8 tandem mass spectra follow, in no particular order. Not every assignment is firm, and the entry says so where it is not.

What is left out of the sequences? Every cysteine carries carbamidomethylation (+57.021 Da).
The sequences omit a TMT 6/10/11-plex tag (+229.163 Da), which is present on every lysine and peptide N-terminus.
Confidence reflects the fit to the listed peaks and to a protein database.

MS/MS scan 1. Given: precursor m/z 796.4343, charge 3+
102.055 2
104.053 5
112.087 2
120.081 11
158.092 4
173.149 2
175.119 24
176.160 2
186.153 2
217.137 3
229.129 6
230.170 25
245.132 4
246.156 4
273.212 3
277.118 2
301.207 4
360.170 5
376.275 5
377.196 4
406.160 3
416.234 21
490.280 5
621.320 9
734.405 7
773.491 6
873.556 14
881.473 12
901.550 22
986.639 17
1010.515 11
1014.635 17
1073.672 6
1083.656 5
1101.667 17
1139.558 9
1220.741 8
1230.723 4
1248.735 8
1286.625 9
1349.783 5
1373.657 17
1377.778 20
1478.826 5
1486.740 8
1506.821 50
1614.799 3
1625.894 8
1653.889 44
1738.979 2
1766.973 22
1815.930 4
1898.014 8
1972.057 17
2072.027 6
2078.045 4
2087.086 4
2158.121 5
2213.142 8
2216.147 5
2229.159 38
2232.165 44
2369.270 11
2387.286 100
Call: ADKQLSFEEFIMLMAR
Probability correct: 99%
Share of listed intensity explained: 82%
Species: Homo sapiens
Fragment ions: 102.055 (immonium E); 104.053 (immonium M); 112.087 (immonium R-NH3); 120.081 (immonium F); 158.092 (y1-NH3+); 175.119 (y1+); 217.137 (int. IM-CO); 229.129 (y2-NH3+); 230.170 (cleaved tag); 245.132 (int. IM); 246.156 (y2+); 273.212 (a1+); 277.118 (int. FE); 301.207 (b1+); 360.170 (y3-NH3+); 377.196 (y3+); 406.160 (int. FEE); 416.234 (b2+); 490.280 (y4+); 621.320 (y5+); 734.405 (y6+); 773.491 (b3+); 873.556 (a4+); 881.473 (y7+); 901.550 (b4+); 986.639 (a5+); 1010.515 (y8+); 1014.635 (b5+); 1073.672 (a6+); 1083.656 (b6-H2O+); 1101.667 (b6+); 1139.558 (y9+); 1220.741 (a7+); 1230.723 (b7-H2O+); 1248.735 (b7+); 1286.625 (y10+); 1349.783 (a8+); 1373.657 (y11+); 1377.778 (b8+); 1478.826 (a9+); 1486.740 (y12+); 1506.821 (b9+); 1614.799 (y13+); 1625.894 (a10+); 1653.889 (b10+); 1738.979 (a11+); 1766.973 (b11+); 1898.014 (b12+); 1972.057 (y14+); 2087.086 (y15+); 2387.286 (p+)

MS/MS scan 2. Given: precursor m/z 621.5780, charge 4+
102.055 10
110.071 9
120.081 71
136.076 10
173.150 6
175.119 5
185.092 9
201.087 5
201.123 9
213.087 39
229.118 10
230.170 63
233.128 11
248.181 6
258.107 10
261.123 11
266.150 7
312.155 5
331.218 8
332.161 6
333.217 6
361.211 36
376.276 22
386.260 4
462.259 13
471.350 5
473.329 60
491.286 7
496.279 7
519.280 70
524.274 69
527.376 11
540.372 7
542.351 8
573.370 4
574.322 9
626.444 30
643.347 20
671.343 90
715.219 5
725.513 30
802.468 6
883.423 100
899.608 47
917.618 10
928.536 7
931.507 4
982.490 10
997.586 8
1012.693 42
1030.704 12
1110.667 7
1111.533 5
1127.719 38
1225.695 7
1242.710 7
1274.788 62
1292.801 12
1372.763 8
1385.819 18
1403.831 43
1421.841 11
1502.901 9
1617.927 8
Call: MYFPDVEFDIKS(ph)PK
Probability correct: 99%
Share of listed intensity explained: 72%
Species: Homo sapiens
Fragment ions: 102.055 (immonium E); 120.081 (immonium F); 136.076 (immonium Y); 185.092 (int. PD-CO); 201.123 (int. VE-CO); 213.087 (int. PD); 229.118 (int. VE); 230.170 (cleaved tag); 312.155 (y3-NH3++); 333.217 (a1+); 361.211 (b1+); 376.276 (y1+); 471.350 (int. IK); 473.329 (y2+); 496.279 (a2+); 524.274 (b2+); 542.351 (y3-H3PO4+); 643.347 (a3+); 671.343 (b3+); 883.423 (b5+); 899.608 (y4-H3PO4+); 982.490 (b6+); 997.586 (y4+); 1012.693 (y5-H3PO4+); 1110.667 (y5+); 1111.533 (b7+); 1127.719 (y6-H3PO4+); 1225.695 (y6+); 1274.788 (y7-H3PO4+); 1372.763 (y7+); 1403.831 (y8-H3PO4+); 1502.901 (y9-H3PO4+); 1617.927 (y10-H3PO4+)

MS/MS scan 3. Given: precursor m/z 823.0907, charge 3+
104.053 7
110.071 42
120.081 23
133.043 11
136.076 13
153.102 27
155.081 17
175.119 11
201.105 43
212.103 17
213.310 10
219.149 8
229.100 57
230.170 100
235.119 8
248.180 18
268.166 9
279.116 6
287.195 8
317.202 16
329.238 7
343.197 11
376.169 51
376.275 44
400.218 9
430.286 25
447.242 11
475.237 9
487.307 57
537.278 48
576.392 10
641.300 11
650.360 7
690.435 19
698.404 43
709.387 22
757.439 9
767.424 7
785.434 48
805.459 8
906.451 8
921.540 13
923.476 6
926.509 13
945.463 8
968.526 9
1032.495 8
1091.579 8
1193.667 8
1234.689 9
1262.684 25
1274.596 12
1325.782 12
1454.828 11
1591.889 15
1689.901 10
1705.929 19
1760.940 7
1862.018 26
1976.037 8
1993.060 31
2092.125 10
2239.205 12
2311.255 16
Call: SLGPNSCSANGPGLYLIHGPNL
Probability correct: 99%
Share of listed intensity explained: 43%
Species: Homo sapiens
Fragment ions: 110.071 (immonium H); 133.043 (immonium C(cam)); 136.076 (immonium Y); 212.103 (int. GPG); 230.170 (cleaved tag); 268.166 (int. LGP); 317.202 (b1+); 343.197 (y3+); 400.218 (y4+); 430.286 (b2+); 487.307 (b3+); 537.278 (y5+); 650.360 (y6+); 698.404 (b5+); 757.439 (a6+); 767.424 (b6-H2O+); 785.434 (b6+); 926.509 (y8+); 945.463 (b7+); 1032.495 (b8+); 1193.667 (y11+); 1274.596 (b11+)

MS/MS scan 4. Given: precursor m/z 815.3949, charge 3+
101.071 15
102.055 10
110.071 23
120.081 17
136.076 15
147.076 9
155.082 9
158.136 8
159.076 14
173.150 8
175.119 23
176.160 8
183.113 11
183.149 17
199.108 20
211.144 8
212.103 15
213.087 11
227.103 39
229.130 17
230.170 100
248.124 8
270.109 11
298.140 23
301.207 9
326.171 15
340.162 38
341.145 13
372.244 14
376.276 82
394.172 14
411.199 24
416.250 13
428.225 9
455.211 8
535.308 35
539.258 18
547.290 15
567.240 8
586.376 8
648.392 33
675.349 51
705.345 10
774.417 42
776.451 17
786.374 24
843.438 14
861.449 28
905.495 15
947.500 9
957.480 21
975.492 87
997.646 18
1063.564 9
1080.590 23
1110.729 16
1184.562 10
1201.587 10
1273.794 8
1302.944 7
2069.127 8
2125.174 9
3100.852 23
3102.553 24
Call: WMQVSNPEAGETVPGGQAQTGA
Probability correct: 90%
Share of listed intensity explained: 47%
Species: Homo sapiens
Fragment ions: 101.071 (immonium Q); 102.055 (immonium E); 147.076 (y2+); 212.103 (int. PGG); 230.170 (cleaved tag); 248.124 (y3+); 298.140 (int. PEA); 340.162 (int. PGGQ); 341.145 (int. NPE); 411.199 (int. PGGQA); 416.250 (b1+); 539.258 (int. PGGQAQ); 547.290 (b2+); 675.349 (b3+); 774.417 (b4+); 786.374 (y9+); 843.438 (b5-H2O+); 861.449 (b5+); 947.500 (a6+); 957.480 (b6-H2O+); 975.492 (b6+); 1184.562 (b8-NH3+); 1201.587 (b8+)

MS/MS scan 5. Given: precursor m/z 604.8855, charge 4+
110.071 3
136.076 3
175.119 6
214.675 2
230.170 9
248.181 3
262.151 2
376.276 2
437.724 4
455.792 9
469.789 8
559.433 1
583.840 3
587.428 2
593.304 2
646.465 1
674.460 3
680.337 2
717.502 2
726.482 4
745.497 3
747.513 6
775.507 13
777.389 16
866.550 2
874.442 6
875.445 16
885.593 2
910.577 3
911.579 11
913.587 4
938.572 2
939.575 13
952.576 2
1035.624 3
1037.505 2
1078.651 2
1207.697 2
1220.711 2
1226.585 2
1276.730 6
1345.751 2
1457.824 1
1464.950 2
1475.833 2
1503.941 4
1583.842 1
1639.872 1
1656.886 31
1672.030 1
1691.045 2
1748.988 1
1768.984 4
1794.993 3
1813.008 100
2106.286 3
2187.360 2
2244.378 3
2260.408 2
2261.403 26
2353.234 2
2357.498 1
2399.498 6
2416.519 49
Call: SAKPAPPKPEPRPK
Probability correct: 70%
Fragment ions: 230.170 (cleaved tag); 376.276 (y1+); 717.502 (a3+); 726.482 (y4+); 745.497 (b3+); 885.593 (a5+); 913.587 (b5+); 952.576 (y6+); 1464.950 (b8+); 1503.941 (y9+); 1672.030 (y11+); 1691.045 (b10+); 2416.519 (p+)

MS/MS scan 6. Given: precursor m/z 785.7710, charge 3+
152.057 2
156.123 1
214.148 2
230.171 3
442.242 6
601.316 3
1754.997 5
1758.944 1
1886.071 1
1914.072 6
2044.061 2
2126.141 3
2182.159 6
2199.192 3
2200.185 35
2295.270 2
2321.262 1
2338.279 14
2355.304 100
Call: GGAGEP(ox)GKNGAKGEP(ox)GPR
Probability correct: 35%
Fragment ions: 230.171 (cleaved tag); 442.242 (y4+); 601.316 (b5+); 1754.997 (y13+); 1886.071 (a14+); 1914.072 (b14+); 2355.304 (p+)

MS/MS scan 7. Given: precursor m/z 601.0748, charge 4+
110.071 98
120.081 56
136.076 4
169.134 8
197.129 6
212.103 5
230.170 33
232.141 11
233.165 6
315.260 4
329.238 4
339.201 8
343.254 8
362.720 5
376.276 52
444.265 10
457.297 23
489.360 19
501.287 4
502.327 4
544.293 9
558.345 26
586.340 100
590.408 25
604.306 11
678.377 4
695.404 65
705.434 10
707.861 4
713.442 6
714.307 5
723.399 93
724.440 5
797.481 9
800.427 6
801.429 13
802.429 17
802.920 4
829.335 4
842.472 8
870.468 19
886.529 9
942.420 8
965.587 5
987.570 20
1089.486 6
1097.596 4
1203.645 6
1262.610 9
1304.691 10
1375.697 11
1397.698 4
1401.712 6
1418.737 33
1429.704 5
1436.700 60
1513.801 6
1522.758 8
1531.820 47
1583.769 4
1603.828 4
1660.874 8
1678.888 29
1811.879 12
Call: LNEHFLNTTDFLDTIK, carrying a sodium ion in place of a proton (+21.982 Da) at an undetermined site
Probability correct: 90%
Species: Homo sapiens
Fragment ions: 110.071 (immonium H); 120.081 (immonium F); 230.170 (cleaved tag); 315.260 (a1+); 343.254 (b1+); 376.276 (y1+); 457.297 (b2+); 489.360 (y2+); 558.345 (a3+); 586.340 (b3+); 590.408 (y3+); 695.404 (a4+); 705.434 (y4+); 723.399 (b4+); 842.472 (a5+); 870.468 (b5+); 965.587 (y6+); 1097.596 (b7+); 1203.645 (y8+); 1304.691 (y9+); 1401.712 (y10-NH3+); 1418.737 (y10+); 1436.700 (b10+); 1513.801 (y11-H2O+); 1531.820 (y11+); 1583.769 (b11+); 1660.874 (y12-H2O+); 1678.888 (y12+); 1811.879 (b13+)

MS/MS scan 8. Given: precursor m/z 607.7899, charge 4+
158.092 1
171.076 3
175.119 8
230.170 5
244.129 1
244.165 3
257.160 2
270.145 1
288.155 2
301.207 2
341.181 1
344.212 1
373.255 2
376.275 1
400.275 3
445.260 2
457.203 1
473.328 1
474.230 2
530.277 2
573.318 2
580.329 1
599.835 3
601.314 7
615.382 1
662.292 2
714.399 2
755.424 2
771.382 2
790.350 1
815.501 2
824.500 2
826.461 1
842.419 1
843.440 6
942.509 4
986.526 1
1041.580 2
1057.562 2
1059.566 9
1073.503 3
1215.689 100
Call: GDAGAP(ox)GAP(ox)GSQGAP(ox)GLQGMP(ox)GER
Probability correct: 40%
Fragment ions: 158.092 (y1-NH3+); 175.119 (y1+); 230.170 (cleaved tag); 445.260 (a3+); 457.203 (y4-NH3+); 474.230 (y4+); 530.277 (b4+); 573.318 (a5+); 601.314 (b5+); 662.292 (y6+); 771.382 (b7+); 790.350 (y7+); 842.419 (b8+); 1073.503 (y10+)

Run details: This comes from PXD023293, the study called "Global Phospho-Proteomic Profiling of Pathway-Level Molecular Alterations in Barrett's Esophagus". The sample was taken from Homo sapiens. The proteins underwent trypsin digestion. The instrument used was Q Exactive HF-X. Processing: isotope clusters collapsed and converted to charge 1; other peaks left as measured.